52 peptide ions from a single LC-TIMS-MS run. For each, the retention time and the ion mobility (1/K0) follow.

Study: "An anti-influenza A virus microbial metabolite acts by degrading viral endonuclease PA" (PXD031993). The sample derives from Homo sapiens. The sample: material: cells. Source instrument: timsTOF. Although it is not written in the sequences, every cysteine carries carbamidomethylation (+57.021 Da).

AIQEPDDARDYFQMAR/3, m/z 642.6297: 44.2 min, 1/K0 0.849
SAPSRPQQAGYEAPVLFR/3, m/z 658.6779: 41.7 min, 1/K0 0.869
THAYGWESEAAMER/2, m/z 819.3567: 27.3 min, 1/K0 1.058
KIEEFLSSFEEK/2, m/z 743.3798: 50.8 min, 1/K0 1.049
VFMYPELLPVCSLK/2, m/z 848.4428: 81.2 min, 1/K0 1.084
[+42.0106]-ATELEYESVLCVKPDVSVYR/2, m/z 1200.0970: 74.9 min, 1/K0 1.317
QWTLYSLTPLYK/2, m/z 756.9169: 77.6 min, 1/K0 1.037
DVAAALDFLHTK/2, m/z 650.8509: 62.4 min, 1/K0 1.001
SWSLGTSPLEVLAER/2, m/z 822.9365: 79.7 min, 1/K0 1.072
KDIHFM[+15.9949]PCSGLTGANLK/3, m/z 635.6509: 32.5 min, 1/K0 0.874
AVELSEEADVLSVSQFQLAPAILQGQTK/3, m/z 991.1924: 84.2 min, 1/K0 1.102
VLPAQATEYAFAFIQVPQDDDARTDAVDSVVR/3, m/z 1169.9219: 81.8 min, 1/K0 1.182
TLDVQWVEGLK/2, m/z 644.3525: 63.0 min, 1/K0 0.951
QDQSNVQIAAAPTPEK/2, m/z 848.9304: 23.7 min, 1/K0 1.075
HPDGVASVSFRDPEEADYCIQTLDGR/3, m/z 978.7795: 50.0 min, 1/K0 1.033
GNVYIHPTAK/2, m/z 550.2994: 11.2 min, 1/K0 0.892
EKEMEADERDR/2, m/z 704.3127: 6.8 min, 1/K0 0.988
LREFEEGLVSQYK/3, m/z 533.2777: 37.5 min, 1/K0 0.860
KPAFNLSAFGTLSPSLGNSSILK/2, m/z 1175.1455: 75.5 min, 1/K0 1.299
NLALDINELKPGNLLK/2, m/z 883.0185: 70.2 min, 1/K0 1.179
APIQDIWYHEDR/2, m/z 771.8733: 42.3 min, 1/K0 1.053
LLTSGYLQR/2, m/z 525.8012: 33.2 min, 1/K0 0.882
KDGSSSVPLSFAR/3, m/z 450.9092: 31.3 min, 1/K0 0.772
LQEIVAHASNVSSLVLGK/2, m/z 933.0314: 53.2 min, 1/K0 1.204
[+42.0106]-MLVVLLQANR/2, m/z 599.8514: 76.0 min, 1/K0 0.926
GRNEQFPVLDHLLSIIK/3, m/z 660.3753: 81.8 min, 1/K0 0.915
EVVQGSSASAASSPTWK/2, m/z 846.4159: 41.1 min, 1/K0 1.099
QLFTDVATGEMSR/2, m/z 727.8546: 46.3 min, 1/K0 1.008
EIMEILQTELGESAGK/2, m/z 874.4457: 72.2 min, 1/K0 1.119
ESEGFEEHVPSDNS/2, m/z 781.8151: 22.3 min, 1/K0 1.009
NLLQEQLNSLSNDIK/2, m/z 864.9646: 70.7 min, 1/K0 1.114
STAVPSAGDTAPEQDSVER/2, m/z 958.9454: 21.1 min, 1/K0 1.114
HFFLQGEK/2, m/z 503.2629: 24.7 min, 1/K0 0.854
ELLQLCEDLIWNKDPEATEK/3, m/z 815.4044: 68.7 min, 1/K0 0.966
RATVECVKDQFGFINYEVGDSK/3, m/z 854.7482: 50.0 min, 1/K0 0.980
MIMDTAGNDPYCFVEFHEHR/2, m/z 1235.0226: 53.7 min, 1/K0 1.294
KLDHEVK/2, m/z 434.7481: 2.1 min, 1/K0 0.807
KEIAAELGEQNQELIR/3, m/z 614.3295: 36.3 min, 1/K0 0.846
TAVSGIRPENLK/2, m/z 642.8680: 20.2 min, 1/K0 0.987
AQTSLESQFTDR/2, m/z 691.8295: 30.0 min, 1/K0 1.001
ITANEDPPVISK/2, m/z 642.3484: 25.1 min, 1/K0 0.938
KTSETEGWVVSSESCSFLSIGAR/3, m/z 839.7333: 62.0 min, 1/K0 0.956
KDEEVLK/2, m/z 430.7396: 7.5 min, 1/K0 0.796
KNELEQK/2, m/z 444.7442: 4.4 min, 1/K0 0.807
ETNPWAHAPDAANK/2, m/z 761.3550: 20.4 min, 1/K0 1.038
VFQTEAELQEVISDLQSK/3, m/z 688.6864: 82.2 min, 1/K0 0.959
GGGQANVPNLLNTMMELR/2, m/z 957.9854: 81.9 min, 1/K0 1.182
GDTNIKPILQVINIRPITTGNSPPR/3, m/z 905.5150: 65.2 min, 1/K0 1.014
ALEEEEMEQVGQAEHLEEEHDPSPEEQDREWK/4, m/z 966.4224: 44.2 min, 1/K0 1.012
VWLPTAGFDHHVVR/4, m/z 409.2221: 45.0 min, 1/K0 0.762
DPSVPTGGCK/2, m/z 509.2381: 8.0 min, 1/K0 0.850
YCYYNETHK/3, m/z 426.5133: 9.7 min, 1/K0 0.760